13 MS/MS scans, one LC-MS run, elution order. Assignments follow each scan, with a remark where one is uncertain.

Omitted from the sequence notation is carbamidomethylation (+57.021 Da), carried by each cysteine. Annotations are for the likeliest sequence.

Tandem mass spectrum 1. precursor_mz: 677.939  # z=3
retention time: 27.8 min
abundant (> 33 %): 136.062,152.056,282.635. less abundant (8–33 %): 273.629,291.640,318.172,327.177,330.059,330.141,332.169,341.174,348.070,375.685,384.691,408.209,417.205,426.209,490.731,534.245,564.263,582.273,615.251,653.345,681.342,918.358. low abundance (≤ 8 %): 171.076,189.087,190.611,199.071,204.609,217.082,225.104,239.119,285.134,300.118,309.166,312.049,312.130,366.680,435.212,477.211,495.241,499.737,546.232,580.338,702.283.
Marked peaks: 330.141 is y3 +HSS; 477.211 is y4 +F; 408.209 is b4; 204.609 is b4++; 495.241 is b5 +S; 582.273 is b6 +S; 291.640 is b6++; 681.342 is b7 +V; 341.174 is b7++; 312.130 is y3-H2O; 546.232 is y5-H2O; 239.119 is b5-H2O++; 564.263 is b6-H2O; 282.635 is b6-H2O++; 332.169 is b7-H2O++; 375.685 is b8-H3PO4++; 426.209 is b9-H3PO4++; 490.731 is b10-H3PO4++; 534.245 is b11-H3PO4++; 653.345 is a7; 189.087 is int ES-CO; 199.071 is int ES-H2O; 217.082 is int ES; 285.134 is int FH
Ranked matches: {"RGGHSSVS(+79.97)TESESSSFHSS": "30%", "RGGHSSVSTES(+79.97)ESSSFHSS": "30%", "RGGHSSVST(+79.97)ESESSSFHSS": "20%", "RGGHSSVSTESESSS(+79.97)FHSS": "10%"}
Too few site-determining ions to place the modification firmly.

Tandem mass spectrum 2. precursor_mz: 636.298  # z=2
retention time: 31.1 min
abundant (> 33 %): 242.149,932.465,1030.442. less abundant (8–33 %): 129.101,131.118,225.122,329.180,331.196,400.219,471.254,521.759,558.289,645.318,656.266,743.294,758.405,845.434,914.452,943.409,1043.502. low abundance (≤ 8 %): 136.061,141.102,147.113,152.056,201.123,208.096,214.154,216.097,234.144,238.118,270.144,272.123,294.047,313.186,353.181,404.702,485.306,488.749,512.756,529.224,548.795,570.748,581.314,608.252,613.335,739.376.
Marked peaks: 147.113 is y1 +K; 234.144 is y2 +S; 331.196 is y3 +P; 656.266 is y6 +SAS(+79.97); 743.294 is y7 +S; 943.409 is y9 +SL; 1030.442 is y10 +S; 242.149 is b2 +IQ; 329.180 is b3 +S; 129.101 is y1-H2O; 313.186 is y3-H2O; 400.219 is y4-H3PO4; 471.254 is y5-H3PO4; 558.289 is y6-H3PO4; 645.318 is y7-H3PO4; 758.405 is y8-H3PO4; 845.434 is y9-H3PO4; 932.465 is y10-H3PO4; 570.748 is y11-H2O++; 225.122 is b2-NH3; 214.154 is a2; 201.123 is int SL; 216.097 is int QS
Ranked matches: {"IQSSLSSAS(+79.97)PSK": "98%"}
Mods: phosphorylation on S9; Molecular formula: C49H87N14O23P

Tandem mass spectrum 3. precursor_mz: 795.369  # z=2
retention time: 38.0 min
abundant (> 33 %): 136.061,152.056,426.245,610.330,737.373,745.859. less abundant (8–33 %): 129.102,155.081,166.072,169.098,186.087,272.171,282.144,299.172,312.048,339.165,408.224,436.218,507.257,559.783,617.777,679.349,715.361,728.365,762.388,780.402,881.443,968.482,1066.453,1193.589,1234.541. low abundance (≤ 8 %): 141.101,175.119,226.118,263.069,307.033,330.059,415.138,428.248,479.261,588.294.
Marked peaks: 175.119 is y1 +R; 272.171 is y2 +P; 426.245 is y4 +PG; 610.330 is y6 +PS; 1066.453 is y10; 1234.541 is y12 +PA; 617.777 is y12++; 186.087 is b2 +QG; 299.172 is b3 +L; 679.349 is y7-H3PO4; 780.402 is y8-H3PO4; 881.443 is y9-H3PO4; 968.482 is y10-H3PO4; 1193.589 is y13-H3PO4; 282.144 is b3-NH3; 339.165 is b4-NH3; 436.218 is b5-NH3; 507.257 is b6-NH3; 141.101 is int PA-CO; 155.081 is int GP; 169.098 is int PA; 226.118 is int GPA
Ranked matches: {"QGLGPASTTS(+79.97)PSPGPR": "95%"}
Mods: phosphorylation on S10; Molecular formula: C63H105N20O26P

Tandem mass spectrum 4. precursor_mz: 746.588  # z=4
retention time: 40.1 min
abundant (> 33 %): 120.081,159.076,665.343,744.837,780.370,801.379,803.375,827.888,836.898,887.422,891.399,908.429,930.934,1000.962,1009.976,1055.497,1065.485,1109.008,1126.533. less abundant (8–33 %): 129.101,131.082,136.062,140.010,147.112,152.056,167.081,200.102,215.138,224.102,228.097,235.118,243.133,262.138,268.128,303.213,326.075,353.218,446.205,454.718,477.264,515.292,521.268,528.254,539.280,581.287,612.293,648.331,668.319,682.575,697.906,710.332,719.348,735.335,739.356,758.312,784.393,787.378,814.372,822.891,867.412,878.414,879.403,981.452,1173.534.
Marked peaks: 147.112 is y1 +K; 262.138 is y2 +D; 477.264 is y4 +SK; 665.343 is y6 +ST; 780.370 is y7 +D; 908.429 is y8 +Q; 454.718 is y8++; 1055.497 is y9 +F; 528.254 is y9++; 1126.533 is y10 +A; 803.375 is y14++; 887.422 is y16++ +PA; 930.934 is y17++ +S; 981.452 is y18++ +T; 1009.976 is y19++ +G; 159.076 is b2 +SA; 326.075 is b3 +S(+79.97); 129.101 is y1-H2O; 891.399 is y8-NH3; 446.205 is y8-NH3++; 878.414 is y16-H2O++; 1000.962 is y19-H2O++; 1065.485 is y20-NH3++; 228.097 is b3-H3PO4; 539.280 is b6-H3PO4; 668.319 is b7-H3PO4; 739.356 is b8-H3PO4; 867.412 is b9-H3PO4; 131.082 is a2; 200.102 is int AQ; 215.138 is int TI; 243.133 is int IE; 120.081 is Imm-F
Ranked matches: {"SAS(+79.97)PTIEAQGTSPAHDNIAFQDSTSKDK": "98%"}
Mods: phosphorylation on S3; Molecular formula: C121H192N35O51P; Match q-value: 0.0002

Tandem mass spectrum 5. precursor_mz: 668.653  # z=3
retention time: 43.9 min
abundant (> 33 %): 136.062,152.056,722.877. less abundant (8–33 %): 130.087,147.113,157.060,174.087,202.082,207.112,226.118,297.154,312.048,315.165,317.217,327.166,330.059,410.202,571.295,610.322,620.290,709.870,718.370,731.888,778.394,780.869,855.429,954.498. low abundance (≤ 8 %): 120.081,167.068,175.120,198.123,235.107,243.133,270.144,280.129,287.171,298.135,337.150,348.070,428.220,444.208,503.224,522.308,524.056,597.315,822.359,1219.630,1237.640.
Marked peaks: 147.113 is y1 +K; 317.217 is y3 +GI; 718.370 is y7; 855.429 is y8 +H; 428.220 is y8++; 954.498 is y9 +V; 780.869 is y14++; 202.082 is b2 +NS; 315.165 is b3 +L; 444.208 is b4 +E; 130.087 is y1-NH3; 1237.640 is y12-H3PO4; 731.888 is y14-H3PO4++; 297.154 is b3-H2O; 174.087 is a2; 287.171 is a3
Ranked matches: {"NSLEPQT(+79.97)TVVHNATDGIK": "60%", "NSLEPQTT(+79.97)VVHNATDGIK": "40%"}
Too few site-determining ions to place the modification firmly.

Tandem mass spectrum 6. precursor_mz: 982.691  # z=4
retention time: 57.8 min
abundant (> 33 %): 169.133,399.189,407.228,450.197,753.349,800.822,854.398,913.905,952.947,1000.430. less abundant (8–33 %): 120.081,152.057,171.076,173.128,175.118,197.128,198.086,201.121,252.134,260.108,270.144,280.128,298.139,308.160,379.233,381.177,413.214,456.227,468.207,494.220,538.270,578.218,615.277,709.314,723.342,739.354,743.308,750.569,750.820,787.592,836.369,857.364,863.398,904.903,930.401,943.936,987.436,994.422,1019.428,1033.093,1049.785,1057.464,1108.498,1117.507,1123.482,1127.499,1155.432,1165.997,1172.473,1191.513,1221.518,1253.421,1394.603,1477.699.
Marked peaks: 413.214 is y3 +HEK; 753.349 is y6 +PQD; 854.398 is y7 +T; 399.189 is y10+++ +NQV; 1477.699 is y13 +PGQ; 739.354 is y13++; 1394.603 is y27++; 308.160 is b3 +(-17.03)-QVP; 407.228 is b4 +V; 538.270 is b5 +M; 723.342 is b7 +QG; 952.947 is y18-H3PO4++; 1117.507 is y22-H3PO4++; 1221.518 is y23-H2O++; 863.398 is b9-H2O; 1123.482 is b11-NH3; 379.233 is a4; 456.227 is int PVMQ; 120.081 is Imm-F
Ranked matches: {"(-17.03)-QVPVMQGTGMQGASIQGGSQPGGFS(+79.97)PGQNQVTPQDHEK": "90%"}
Mods: cyclisation to pyroglutamate on the N-terminus and phosphorylation on S25; Molecular formula: C161H252N49O60PS2

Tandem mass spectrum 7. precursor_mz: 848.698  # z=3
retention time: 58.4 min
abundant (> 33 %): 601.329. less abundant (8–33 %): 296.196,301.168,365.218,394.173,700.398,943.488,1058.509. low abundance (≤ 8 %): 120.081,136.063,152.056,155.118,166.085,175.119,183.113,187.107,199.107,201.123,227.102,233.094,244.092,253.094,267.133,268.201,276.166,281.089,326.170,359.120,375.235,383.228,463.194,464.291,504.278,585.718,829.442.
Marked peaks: 175.119 is y1 +R; 276.166 is y2 +T; 375.235 is y3 +V; 504.278 is y4 +E; 601.329 is y5 +P; 301.168 is y5++; 700.398 is y6 +V; 829.442 is y7 +E; 943.488 is y8 +N; 1058.509 is y9 +D; 281.089 is b2 +S(+79.97)L; 394.173 is b3 +L; 183.113 is b2-H3PO4; 296.196 is b3-H3PO4; 383.228 is b4-H3PO4; 463.194 is b4-H2O; 253.094 is a2; 187.107 is int SV; 199.107 is int PE-CO; 201.123 is int LS; 227.102 is int PE; 244.092 is int NE; 326.170 is int EVP; 359.120 is int DNE
Ranked matches: {"S(+79.97)LLSVSSGMEGDNEDNEVPEVTR": "98%"}
Mods: phosphorylation on S1; Molecular formula: C99H163N28O46PS; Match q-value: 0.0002

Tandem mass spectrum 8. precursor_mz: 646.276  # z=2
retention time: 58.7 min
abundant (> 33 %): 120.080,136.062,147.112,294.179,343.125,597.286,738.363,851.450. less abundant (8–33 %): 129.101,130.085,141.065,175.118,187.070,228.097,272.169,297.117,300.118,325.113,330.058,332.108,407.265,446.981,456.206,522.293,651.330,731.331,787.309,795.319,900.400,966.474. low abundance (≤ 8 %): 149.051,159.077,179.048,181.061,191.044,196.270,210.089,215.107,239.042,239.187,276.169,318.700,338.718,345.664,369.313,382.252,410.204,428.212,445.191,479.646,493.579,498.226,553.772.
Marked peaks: 147.112 is y1 +K; 294.179 is y2 +F; 407.265 is y3 +L; 522.293 is y4 +D; 651.330 is y5 +E; 738.363 is y6 +S; 851.450 is y7 +L; 966.474 is y8 +D; 159.077 is b2 +SA; 129.101 is y1-H2O; 130.085 is y1-NH3; 276.169 is y2-H2O; 553.772 is y10-H3PO4++; 141.065 is b2-H2O; 228.097 is b3-H3PO4; 343.125 is b4-H3PO4; 456.206 is b5-H3PO4; 787.309 is b8-H3PO4; 900.400 is b9-H3PO4; 597.286 is precursor-H3PO4++; 239.042 is int AS(+79.97); 332.108 is int SED; 445.191 is int DLSE; 120.080 is Imm-F
Ranked matches: {"SAS(+79.97)DLSEDLFK": "55%", "S(+79.97)ASDLSEDLFK": "40%"}
Too few site-determining ions to place the modification firmly.

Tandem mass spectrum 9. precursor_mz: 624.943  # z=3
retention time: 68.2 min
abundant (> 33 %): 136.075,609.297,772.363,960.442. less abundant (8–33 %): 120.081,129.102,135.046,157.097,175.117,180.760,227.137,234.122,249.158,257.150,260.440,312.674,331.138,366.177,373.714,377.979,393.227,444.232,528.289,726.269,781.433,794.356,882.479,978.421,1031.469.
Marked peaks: 175.117 is y1 +R; 393.227 is y3 +FA; 609.297 is y5 +SE; 772.363 is y6 +Y; 960.442 is y8 +ST; 1031.469 is y9 +A; 331.138 is b3-H3PO4; 444.232 is b4-H3PO4; 234.122 is a2; 120.081 is Imm-F; 136.075 is Imm-Y
Ranked matches: {"NFS(+79.97)INSVASTYSEFAR": "75%", "NFSINS(+79.97)VASTYSEFAR": "20%"}
Too few site-determining ions to place the modification firmly.

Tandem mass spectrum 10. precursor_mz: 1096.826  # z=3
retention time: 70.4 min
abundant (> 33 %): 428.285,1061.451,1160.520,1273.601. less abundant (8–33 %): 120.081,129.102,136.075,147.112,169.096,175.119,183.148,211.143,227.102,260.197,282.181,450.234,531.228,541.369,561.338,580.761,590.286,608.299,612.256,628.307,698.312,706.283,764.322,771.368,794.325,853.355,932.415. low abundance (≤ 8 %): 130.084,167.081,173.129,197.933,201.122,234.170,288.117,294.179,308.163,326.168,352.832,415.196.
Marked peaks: 147.112 is y1 +K; 294.179 is y2 +F; 706.283 is y6; 853.355 is y7 +F; 764.322 is b6; 932.415 is b8 +PA; 1061.451 is b9 +E; 531.228 is b9++; 1160.520 is b10 +V; 580.761 is b10++; 1273.601 is b11 +L; 129.102 is y1-H2O; 130.084 is y1-NH3; 450.234 is y4-H3PO4; 608.299 is y6-H3PO4; 628.307 is b11-H2O++; 771.368 is b15-H2O++; 169.096 is int PA; 120.081 is Imm-F; 136.075 is Imm-Y
Ranked matches: {"EESFRDPAEVLGTGAEVDYLEQFGTS(+79.97)SFK": "50%", "EESFRDPAEVLGTGAEVDYLEQFGTSS(+79.97)FK": "30%", "EESFRDPAEVLGTGAEVDYLEQFGT(+79.97)SSFK": "5%"}
Too few site-determining ions to place the modification firmly.

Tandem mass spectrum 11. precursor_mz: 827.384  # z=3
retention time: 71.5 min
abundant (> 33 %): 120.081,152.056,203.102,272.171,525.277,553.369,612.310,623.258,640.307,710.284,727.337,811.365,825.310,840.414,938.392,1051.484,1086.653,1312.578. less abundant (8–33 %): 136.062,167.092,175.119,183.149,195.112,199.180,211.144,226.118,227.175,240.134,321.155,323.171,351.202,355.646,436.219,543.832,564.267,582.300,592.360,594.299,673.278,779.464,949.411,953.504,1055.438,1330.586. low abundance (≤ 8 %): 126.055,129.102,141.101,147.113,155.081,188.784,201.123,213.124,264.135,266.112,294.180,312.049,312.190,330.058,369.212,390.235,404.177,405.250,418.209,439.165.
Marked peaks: 175.119 is y1 +R; 272.171 is y2 +P; 439.165 is y3 +S(+79.97); 623.258 is y5 +PS; 710.284 is y6 +S; 355.646 is y6++; 825.310 is y7 +D; 938.392 is y8 +L; 1051.484 is y9 +L; 640.307 is b6; 727.337 is b7 +S; 1330.586 is b14; 525.277 is y5-H3PO4; 612.310 is y6-H3PO4; 840.414 is y8-H3PO4; 953.504 is y9-H3PO4; 266.112 is b3-H2O; 436.219 is b5-H2O; 1055.438 is b11-H2O; 1312.578 is b14-H2O; 155.081 is int GP; 183.149 is int PL-CO; 199.180 is int LL-CO; 201.123 is int SL; 211.144 is int PL; 227.175 is int LL
Ranked matches: {"EGPLGWSSDGSLGSVLLDSPSS(+79.97)PR": "85%"}
Mods: phosphorylation on S22; Molecular formula: C103H163N28O41P; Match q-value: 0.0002

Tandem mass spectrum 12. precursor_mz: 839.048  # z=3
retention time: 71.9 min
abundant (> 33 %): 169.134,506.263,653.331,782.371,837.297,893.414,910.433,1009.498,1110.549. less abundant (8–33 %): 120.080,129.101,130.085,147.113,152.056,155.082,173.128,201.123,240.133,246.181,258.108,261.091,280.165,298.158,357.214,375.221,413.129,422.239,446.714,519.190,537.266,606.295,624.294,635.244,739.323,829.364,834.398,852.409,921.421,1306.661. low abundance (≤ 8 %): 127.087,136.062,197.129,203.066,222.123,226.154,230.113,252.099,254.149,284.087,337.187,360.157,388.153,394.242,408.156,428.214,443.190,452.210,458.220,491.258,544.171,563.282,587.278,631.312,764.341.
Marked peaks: 147.113 is y1 +K; 246.181 is y2 +V; 375.221 is y3 +E; 506.263 is y4 +M; 653.331 is y5 +F; 782.371 is y6 +E; 910.433 is y7 +Q; 1009.498 is y8 +V; 1110.549 is y9 +T; 1306.661 is y11 +PV; 240.133 is b2 +(-17.03)-QK; 635.244 is b5 +S(+79.97)LD; 837.297 is b7 +SD; 129.101 is y1-H2O; 130.085 is y1-NH3; 357.214 is y3-H2O; 893.414 is y7-NH3; 446.714 is y7-H2O++; 222.123 is b2-H2O; 155.082 is b3-H3PO4++; 422.239 is b4-H3PO4; 252.099 is b4-NH3++; 537.266 is b5-H3PO4; 624.294 is b6-H3PO4; 739.323 is b7-H3PO4; 852.409 is b8-H3PO4; 169.134 is int PV-CO; 173.128 is int LS-CO; 197.129 is int PV; 201.123 is int LS; 203.066 is int DS; 230.113 is int QE-CO; 254.149 is int GPV; 258.108 is int QE; 261.091 is int ME; 360.157 is int MEV; 408.156 is int EFM; 458.220 is int TVQE; 120.080 is Imm-F
Ranked matches: {"(-17.03)-QKS(+79.97)LDSDLSDGPVTVQEFMEVK": "98%"}
Mods: cyclisation to pyroglutamate on the N-terminus and phosphorylation on S3; Molecular formula: C105H168N25O42PS; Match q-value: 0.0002

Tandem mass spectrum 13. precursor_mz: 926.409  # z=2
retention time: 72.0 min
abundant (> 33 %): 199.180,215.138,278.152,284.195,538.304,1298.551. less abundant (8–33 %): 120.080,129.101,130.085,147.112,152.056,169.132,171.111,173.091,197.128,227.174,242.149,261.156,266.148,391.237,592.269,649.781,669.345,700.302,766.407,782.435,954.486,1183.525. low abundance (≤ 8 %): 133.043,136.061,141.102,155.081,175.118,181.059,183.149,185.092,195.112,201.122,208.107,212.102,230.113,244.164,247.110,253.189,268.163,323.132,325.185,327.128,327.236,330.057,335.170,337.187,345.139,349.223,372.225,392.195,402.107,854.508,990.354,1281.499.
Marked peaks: 147.112 is y1 +K; 278.152 is y2 +M; 391.237 is y3 +L; 538.304 is y4 +F; 669.345 is y5 +M; 782.435 is y6 +L; 954.486 is y8 +GD; 1281.499 is y10 +S(+79.97)C; 227.174 is b2 +II; 284.195 is b3 +G; 129.101 is y1-H2O; 130.085 is y1-NH3; 1183.525 is y10-H3PO4; 592.269 is y10-H3PO4++; 1298.551 is y11-H3PO4; 649.781 is y11-H3PO4++; 700.302 is y12-H3PO4++; 199.180 is a2; 155.081 is int AT-H2O; 171.111 is int IG; 173.091 is int AT; 212.102 is int GAT-H2O; 230.113 is int GAT; 242.149 is int IGA; 261.156 is int FL; 345.139 is int GATD; 120.080 is Imm-F; 133.043 is Imm-C(cam)
Ranked matches: {"IIGATDS(+79.97)CGDLMFLMK": "99%"}
Mods: phosphorylation on S7; Molecular formula: C76H127N18O27PS3; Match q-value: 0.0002

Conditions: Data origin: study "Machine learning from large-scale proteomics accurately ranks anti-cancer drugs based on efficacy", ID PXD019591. Species sampled: Homo sapiens. Sample details: material: cancer cell line. Cleaved with trypsin. Which instrument? Q Exactive Plus.